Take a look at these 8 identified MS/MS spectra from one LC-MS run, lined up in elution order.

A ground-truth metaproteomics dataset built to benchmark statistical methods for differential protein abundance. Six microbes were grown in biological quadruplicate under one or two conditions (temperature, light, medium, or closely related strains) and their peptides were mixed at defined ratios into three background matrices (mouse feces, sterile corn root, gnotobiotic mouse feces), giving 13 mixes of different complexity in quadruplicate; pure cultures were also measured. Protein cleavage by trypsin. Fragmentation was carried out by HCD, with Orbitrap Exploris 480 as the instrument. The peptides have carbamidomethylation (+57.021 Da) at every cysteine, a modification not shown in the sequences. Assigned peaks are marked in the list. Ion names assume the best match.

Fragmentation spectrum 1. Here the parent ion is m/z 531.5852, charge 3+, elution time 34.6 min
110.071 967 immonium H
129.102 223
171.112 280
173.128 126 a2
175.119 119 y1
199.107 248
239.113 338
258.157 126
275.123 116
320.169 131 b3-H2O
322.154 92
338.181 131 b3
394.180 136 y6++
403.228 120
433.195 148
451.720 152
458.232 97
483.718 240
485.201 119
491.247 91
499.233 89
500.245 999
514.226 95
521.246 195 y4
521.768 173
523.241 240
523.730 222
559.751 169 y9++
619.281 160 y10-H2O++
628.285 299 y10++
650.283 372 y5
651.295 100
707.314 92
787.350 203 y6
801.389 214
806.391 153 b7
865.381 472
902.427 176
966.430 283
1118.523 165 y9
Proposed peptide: VTHHTMVHEQMSR
Match probability: 99%
Modifications: none
Intensity explained: 37%
Observed mass: 1591.734 Da

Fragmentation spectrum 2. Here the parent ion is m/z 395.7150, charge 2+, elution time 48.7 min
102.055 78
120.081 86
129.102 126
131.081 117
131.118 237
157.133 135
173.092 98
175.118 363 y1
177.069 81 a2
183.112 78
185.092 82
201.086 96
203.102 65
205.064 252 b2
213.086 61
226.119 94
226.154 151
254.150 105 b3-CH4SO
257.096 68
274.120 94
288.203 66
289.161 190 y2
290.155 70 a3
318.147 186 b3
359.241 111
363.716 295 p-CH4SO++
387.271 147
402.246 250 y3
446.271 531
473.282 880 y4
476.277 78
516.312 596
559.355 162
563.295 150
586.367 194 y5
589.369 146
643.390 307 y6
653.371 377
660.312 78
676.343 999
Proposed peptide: M(ox)GLALNR
Match probability: 99%
Modifications: oxidation on M1
Intensity explained: 38%
Observed mass: 789.415 Da

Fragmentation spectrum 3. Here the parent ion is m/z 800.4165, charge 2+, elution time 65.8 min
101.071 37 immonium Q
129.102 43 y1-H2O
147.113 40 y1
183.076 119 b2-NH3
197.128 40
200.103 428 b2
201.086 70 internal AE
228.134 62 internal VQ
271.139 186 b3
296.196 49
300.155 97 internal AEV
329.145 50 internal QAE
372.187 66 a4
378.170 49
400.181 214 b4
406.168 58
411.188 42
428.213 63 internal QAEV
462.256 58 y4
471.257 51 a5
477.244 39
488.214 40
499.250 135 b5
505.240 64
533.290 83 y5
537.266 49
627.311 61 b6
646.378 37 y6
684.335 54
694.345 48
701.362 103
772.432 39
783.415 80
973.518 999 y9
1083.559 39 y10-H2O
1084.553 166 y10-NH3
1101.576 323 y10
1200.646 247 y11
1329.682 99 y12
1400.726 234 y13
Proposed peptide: AQAEVQPETIASVEK
Match probability: 99%
Modifications: none
Intensity explained: 84%
Observed mass: 1598.818 Da

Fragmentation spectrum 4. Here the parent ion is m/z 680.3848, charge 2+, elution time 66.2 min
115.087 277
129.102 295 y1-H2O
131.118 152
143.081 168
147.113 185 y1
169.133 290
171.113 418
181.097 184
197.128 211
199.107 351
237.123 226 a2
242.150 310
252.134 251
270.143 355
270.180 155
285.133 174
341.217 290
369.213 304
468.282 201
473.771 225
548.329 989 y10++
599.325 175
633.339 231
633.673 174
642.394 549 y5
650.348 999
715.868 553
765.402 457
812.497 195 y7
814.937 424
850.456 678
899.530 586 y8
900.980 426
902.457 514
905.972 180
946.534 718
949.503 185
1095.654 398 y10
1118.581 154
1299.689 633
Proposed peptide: YTPVSGIPELRK
Match probability: 90%
Modifications: none
Intensity explained: 24%
Observed mass: 1358.755 Da

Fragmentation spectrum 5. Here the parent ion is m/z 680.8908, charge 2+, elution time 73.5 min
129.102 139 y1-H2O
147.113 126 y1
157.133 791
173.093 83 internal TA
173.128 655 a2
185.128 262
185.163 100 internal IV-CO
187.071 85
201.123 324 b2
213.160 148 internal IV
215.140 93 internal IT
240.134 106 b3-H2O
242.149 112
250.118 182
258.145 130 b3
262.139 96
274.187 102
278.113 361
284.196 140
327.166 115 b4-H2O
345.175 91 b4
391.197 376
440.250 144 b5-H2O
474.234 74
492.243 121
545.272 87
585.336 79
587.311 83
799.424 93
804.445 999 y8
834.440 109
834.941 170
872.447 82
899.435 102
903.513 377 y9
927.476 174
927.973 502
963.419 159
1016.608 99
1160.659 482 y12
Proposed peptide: TVGSIVPTSSITAK
Match probability: 90%
Modifications: none
Intensity explained: 48%
Observed mass: 1359.767 Da

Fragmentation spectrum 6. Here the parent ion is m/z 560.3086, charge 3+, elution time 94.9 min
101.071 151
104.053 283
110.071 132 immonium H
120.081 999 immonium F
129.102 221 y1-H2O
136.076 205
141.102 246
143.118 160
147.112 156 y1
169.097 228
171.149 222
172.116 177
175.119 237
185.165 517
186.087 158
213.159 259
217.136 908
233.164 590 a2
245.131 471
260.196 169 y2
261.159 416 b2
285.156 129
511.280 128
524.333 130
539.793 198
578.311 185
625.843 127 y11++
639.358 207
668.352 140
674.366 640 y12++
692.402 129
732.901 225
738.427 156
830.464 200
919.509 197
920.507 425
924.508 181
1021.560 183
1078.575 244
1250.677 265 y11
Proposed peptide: LFAPPEAITNLHDLK
Match probability: 90%
Modifications: none
Intensity explained: 34%
Observed mass: 1677.904 Da
Probably co-isolated: MLVNAAGPWVDHVIR, charge 3, m/z 559.97; its peaks: y1 175.12, b2 245.13, y4 524.33, y5 639.36, y6 738.43, y7 924.51, y8 1021.56, y9 1078.58

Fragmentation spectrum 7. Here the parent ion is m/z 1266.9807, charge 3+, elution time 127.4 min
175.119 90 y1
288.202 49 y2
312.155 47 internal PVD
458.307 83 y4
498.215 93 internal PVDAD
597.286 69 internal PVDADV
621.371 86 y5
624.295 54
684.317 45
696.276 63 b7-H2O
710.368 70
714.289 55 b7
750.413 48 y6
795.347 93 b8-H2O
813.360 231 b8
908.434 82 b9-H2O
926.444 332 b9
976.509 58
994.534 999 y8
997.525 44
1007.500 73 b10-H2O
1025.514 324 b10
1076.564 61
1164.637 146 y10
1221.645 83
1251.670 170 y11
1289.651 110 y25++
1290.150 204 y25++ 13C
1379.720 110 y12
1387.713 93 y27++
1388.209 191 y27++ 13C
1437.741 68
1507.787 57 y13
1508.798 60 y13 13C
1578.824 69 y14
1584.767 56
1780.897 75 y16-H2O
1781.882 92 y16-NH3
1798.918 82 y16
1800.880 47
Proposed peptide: ESPVDADVIVPVPDGGTPAALGYAQQSGIPFEYGIIR
Match probability: 90%
Modifications: none
Intensity explained: 88%
Observed mass: 3797.920 Da

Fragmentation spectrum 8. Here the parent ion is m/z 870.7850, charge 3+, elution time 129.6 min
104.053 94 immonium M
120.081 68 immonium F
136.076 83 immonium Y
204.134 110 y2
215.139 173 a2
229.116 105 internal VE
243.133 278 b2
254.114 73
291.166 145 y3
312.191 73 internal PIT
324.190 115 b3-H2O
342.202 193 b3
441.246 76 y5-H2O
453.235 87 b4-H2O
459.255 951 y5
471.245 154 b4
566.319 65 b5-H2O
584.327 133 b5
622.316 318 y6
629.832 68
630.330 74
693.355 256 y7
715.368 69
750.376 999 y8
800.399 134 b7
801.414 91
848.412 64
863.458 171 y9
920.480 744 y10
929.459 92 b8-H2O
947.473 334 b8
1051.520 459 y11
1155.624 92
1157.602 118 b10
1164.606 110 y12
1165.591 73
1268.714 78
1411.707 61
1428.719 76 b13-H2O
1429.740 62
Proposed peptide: ELVELTDFPITSTLMGLGAYPASGK
Match probability: 99%
Modifications: none
Intensity explained: 89%
Observed mass: 2609.333 Da